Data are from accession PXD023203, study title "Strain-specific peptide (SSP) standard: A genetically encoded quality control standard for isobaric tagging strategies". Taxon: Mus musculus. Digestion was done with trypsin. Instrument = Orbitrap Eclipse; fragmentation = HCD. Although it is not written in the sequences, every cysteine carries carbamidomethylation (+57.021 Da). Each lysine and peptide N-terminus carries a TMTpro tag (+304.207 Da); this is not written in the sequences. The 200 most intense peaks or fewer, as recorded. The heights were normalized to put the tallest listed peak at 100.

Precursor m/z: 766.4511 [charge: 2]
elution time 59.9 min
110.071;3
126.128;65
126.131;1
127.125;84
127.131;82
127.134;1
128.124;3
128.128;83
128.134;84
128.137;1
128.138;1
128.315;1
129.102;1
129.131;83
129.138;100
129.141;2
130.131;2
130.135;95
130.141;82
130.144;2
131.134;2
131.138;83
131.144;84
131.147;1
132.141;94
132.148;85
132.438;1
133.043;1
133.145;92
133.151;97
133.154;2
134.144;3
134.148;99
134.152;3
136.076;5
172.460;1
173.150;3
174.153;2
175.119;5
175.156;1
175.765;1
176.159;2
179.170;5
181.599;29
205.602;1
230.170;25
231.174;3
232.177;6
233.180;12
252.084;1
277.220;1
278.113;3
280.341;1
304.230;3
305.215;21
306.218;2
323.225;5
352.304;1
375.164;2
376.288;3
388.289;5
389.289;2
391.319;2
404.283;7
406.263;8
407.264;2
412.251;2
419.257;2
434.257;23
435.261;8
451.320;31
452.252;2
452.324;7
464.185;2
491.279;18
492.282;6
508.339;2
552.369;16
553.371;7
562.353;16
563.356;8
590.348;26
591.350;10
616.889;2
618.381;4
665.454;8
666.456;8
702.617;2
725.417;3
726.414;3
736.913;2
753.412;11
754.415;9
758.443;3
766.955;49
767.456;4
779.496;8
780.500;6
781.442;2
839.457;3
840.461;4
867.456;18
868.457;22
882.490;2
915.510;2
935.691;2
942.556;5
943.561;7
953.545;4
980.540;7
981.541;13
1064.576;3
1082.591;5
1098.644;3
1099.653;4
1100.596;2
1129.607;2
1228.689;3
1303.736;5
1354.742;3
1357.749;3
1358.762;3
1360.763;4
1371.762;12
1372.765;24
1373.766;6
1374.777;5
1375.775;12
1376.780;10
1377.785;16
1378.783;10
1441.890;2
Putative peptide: EGVYNLTK (0.99)
Modified residues: only the fixed ones
Chemical formula: C57[13C]14H116N12[15N]4O20
Monoisotopic mass: 1530.8903 Da
Precursor error: -1.7 ppm
Bond coverage: 7 of 7
Protein: Peroxisomal trans-2-enoyl-CoA reductase (Pecr, Q99MZ7)
Organism: Mus musculus
Order not fixed by the main ion series: none
Fragment matches: 126.13 (tag reporter), 126.13 (tag reporter), 127.13 (tag reporter), 127.13 (tag reporter), 127.13 (tag reporter), 128.12 (tag reporter), 128.13 (tag reporter), 128.13 (tag reporter), 128.14 (tag reporter), 128.14 (tag reporter), 129.13 (tag reporter), 129.14 (tag reporter), 129.14 (tag reporter), 130.13 (tag reporter), 130.14 (tag reporter), 130.14 (tag reporter), 130.14 (tag reporter), 131.13 (tag reporter), 131.14 (tag reporter), 131.14 (tag reporter), 131.15 (tag reporter), 132.14 (tag reporter), 132.15 (tag reporter), 133.15 (tag reporter), 133.15 (tag reporter), 133.15 (tag reporter), 134.14 (tag reporter), 134.15 (tag reporter), 134.15 (tag reporter), 136.08 (immonium Y), 305.22 (tag ion), 306.22 (tag ion 13C), 406.26 (a1), 407.26 (a1 13C), 434.26 (b1), 435.26 (b1 13C), 451.32 (y1), 452.32 (y1 13C), 491.28 (b2), 492.28 (b2 13C), 552.37 (y2), 553.37 (y2 13C), 562.35 (a3), 563.36 (a3 13C), 590.35 (b3), 591.35 (b3 13C), 665.45 (y3), 725.42 (a4), 753.41 (b4), 754.42 (b4 13C), 779.50 (y4), 780.50 (y4 13C), 839.46 (a5), 867.46 (b5), 942.56 (y5), 980.54 (b6), 1098.64 (y7), 1099.65 (y7 13C)